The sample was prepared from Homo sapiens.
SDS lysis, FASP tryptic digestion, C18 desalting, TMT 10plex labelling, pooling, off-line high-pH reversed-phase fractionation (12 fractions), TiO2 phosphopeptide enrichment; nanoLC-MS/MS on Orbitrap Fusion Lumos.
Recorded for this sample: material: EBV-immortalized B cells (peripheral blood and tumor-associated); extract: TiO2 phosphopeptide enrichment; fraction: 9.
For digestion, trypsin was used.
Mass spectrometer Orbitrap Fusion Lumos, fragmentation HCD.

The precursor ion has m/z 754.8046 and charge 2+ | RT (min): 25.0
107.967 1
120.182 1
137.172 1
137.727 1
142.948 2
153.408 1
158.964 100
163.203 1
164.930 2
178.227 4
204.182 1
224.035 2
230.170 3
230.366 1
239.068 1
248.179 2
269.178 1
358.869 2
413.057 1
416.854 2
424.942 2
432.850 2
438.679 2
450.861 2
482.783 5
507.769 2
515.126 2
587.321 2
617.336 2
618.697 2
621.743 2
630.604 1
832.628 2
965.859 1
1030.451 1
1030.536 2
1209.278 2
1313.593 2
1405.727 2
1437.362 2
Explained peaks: no assignments
Sequences that fit: unassigned
Measured neutral mass: 1507.595 Da